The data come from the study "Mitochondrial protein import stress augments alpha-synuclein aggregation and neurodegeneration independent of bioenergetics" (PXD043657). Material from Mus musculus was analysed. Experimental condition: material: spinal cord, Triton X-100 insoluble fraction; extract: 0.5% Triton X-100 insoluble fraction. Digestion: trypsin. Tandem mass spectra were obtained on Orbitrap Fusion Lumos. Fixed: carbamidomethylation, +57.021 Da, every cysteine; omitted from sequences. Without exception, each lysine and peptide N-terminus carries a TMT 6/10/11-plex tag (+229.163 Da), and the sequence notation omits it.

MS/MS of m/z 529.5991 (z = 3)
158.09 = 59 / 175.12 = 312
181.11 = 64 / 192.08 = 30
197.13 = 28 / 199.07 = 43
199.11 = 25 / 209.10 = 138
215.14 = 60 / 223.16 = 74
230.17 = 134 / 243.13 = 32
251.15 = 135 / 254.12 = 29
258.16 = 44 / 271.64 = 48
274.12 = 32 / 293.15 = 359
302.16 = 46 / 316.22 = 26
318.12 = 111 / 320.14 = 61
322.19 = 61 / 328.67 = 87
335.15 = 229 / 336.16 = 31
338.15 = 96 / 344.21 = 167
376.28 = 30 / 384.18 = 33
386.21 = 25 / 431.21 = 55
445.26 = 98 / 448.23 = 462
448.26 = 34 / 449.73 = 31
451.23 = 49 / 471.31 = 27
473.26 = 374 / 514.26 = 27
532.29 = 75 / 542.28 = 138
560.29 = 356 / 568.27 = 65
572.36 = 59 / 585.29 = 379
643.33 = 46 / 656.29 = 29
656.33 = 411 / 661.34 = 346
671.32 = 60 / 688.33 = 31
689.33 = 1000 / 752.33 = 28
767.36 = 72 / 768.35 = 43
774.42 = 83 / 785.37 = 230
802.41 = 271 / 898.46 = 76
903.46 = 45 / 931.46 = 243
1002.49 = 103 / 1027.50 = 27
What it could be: {"NESELEAHLCR": "99%"}
Modifications: only the fixed ones
Chemical formula: C62[13C]4H108N19[15N]O23S
Mass error: +2.1 ppm
Share of listed intensity explained: 92%
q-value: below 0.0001
Stretches of unproven order: none
Identified fragments: 689.33 is b4, 448.23 is y3, 656.33 is y5, 585.29 is y4, 473.26 is b2, 293.15 is y4²⁺, 560.29 is b3, 661.34 is a4, 175.12 is y1, 802.41 is b5, 931.46 is b6, 785.37 is y6, 335.15 is y2, 344.21 is b1, 542.28 is b3-H2O, 209.10 is int AH, 251.15 is int HL, 230.17 is cleaved tag, 318.12 is y2-NH3, 1002.49 is b7, 445.26 is a2, 338.15 is int EAH, 328.67 is y5²⁺, 774.42 is a5, 898.46 is y7, 532.29 is a3, 223.16 is int HL-CO, 767.36 is y6-H2O, 568.27 is y4-NH3, 181.11 is int AH-CO, 320.14 is int EAH-H2O, 322.19 is int AHL, 671.32 is b4-H2O, 215.14 is int EL-CO, 158.09 is y1-NH3, 431.21 is y3-NH3, 451.23 is int LEAH, 903.46 is a6, 768.35 is y6-NH3, 384.18 is y6-H2O²⁺, 243.13 is int EL, 274.12 is int LC, 449.73 is y7²⁺, 1027.50 is y8, 316.22 is a1